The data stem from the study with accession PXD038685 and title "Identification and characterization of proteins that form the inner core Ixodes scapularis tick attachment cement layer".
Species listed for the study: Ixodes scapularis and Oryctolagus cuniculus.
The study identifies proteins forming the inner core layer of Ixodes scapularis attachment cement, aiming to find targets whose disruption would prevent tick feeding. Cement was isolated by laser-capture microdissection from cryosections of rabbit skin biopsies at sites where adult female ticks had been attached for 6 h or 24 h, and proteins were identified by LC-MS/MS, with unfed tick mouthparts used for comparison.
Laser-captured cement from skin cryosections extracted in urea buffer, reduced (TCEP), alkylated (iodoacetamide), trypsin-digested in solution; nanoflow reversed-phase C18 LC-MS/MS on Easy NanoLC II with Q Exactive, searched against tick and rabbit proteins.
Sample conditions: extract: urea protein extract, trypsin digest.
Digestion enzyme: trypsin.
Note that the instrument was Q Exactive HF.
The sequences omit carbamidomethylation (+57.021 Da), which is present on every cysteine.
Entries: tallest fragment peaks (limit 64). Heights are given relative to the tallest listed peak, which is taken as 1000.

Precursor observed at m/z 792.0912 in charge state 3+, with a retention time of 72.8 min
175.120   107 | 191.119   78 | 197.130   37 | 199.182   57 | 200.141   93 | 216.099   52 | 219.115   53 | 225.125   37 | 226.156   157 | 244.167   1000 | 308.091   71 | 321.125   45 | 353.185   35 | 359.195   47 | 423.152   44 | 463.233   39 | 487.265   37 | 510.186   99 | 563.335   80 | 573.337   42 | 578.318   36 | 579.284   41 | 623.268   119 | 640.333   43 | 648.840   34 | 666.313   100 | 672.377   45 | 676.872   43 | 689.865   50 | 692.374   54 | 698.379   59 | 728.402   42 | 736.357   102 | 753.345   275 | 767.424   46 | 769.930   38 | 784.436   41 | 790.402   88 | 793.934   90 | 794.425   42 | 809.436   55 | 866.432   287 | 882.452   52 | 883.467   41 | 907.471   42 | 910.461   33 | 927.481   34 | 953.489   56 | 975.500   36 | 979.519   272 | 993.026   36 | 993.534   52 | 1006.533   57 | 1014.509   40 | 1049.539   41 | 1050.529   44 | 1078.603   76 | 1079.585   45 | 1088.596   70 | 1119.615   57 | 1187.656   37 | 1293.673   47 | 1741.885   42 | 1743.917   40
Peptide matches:
  FAKPLDHTK[+43.0058]SQVILSSGYDPK | 0.45
  FAK[+43.0058]PLDHTKSQVILSSGYDPK | 0.25
  [+43.0058]-FAKPLDHTKSQVILSSGYDPK | 0.10
  anything else | 0.20
The peaks do not settle the modification site.
Peaks accounted for for the leading candidate:
191.119,a2
200.141,internal AK
216.099,internal SQ
219.115,b2
226.156,y2-H2O
244.167,y2
359.195,y3
423.152,internal SGYD
463.233,internal PLDH
579.284,y5
640.333,b11-NH3^2
648.840,b11^2
666.313,y6
672.377,b6
689.865,b12-NH3^2
698.379,b12^2
753.345,y7
809.436,b7
866.432,y8
979.519,y9
1293.673,y12